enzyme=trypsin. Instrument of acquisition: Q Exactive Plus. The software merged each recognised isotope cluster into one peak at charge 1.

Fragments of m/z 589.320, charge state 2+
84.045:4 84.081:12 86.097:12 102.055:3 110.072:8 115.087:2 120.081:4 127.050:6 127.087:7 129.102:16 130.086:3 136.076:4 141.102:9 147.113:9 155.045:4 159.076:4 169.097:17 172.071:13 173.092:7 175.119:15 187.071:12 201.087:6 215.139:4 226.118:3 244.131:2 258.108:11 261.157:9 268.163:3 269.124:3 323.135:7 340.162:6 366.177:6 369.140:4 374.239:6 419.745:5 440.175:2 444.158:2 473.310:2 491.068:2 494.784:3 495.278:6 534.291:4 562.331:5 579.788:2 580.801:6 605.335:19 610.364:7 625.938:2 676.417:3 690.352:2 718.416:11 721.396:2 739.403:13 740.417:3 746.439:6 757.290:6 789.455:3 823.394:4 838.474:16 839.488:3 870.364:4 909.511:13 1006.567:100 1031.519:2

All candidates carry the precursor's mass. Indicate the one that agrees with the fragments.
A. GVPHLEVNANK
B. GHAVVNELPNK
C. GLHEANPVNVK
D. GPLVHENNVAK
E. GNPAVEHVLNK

Option: E; peptide: GNPAVEHVLNK.

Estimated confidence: secure
Ion assignments: [(1006.567, "y9+"), (169.097, "int PA"), (838.474, "y7+"), (129.102, "y1-H2O+"), (739.403, "y6+"), (172.071, "b2+"), (909.511, "y8+"), (84.081, "imm K-NH3"), (86.097, "imm L/I"), (147.113, "y1+"), (261.157, "y2+"), (141.102, "int PA-CO"), (110.072, "imm H"), (610.364, "y5+"), (323.135, "b4-NH3+"), (340.162, "b4+"), (580.801, "precursor-NH3++"), (495.278, "y9-NH3++"), (366.177, "int VEH"), (374.239, "y3+"), (419.745, "y7++"), (155.045, "b2-NH3+"), (84.045, "imm E-H2O"), (268.163, "int PAV"), (130.086, "y1-NH3+"), (269.124, "b3+"), (102.055, "imm E"), (494.784, "y9-H2O++"), (721.396, "y6-H2O+"), (1031.519, "b10+"), (473.310, "y4+"), (244.131, "y2-NH3+")]